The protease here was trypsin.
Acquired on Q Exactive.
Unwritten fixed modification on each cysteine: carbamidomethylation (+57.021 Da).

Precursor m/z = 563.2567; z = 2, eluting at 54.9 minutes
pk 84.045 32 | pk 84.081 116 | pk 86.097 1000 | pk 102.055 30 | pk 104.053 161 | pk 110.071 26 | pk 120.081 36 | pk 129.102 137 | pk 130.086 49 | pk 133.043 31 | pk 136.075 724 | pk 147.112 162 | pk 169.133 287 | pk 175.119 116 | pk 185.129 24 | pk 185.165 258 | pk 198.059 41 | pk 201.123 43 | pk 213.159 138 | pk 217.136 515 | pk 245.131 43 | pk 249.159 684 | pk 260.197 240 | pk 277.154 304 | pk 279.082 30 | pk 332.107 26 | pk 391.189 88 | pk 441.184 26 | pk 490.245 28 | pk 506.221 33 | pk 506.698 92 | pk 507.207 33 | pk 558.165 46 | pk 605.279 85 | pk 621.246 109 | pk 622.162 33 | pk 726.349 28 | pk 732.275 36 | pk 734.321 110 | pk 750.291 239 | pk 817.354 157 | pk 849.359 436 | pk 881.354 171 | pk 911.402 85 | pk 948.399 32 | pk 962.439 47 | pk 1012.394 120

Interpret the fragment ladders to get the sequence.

The precursor ion at m/z 563.2567 carries charge 2+, so its neutral mass is 1124.499 Da.

Starting from water plus a proton (19.018), the y series reads from the C-terminus:
y1 175.119: +156.101 = R
y3 391.189: +216.070 = maybe D + T, or E + S; order not shown
y4 506.221: +115.032 = D
y5 621.246: +115.025 = D
y6 750.291: +129.045 = E
y7 849.359: +99.068 = V
y8 962.439: +113.080 = L/I
Gap from the last y ion to MH+: 163.07 = Y

Partial sequence: YLVEDD[gap 216.070]R. Each L may be isoleucine.

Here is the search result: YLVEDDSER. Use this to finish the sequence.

SE accounts for the 216.070 gap (calc. 216.075).
Its calculated mass is 1124.499 Da, and the precursor gives 1124.499.

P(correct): 99%
Fragment matches: 175.119: y1 +R, 391.189: y3 +SE, 506.221: y4 +D, 621.246: y5 +D, 750.291: y6 +E, 849.359: y7 +V, 962.439: y8 +L, 277.154: b2 +YL, 732.275: y6-H2O, 249.159: a2, 185.165: internal LV-CO, 213.159: internal LV, 332.107: internal DSE, 84.045: E-H2O immonium, 86.097: L/I immonium, 102.055: E immonium, 136.075: Y immonium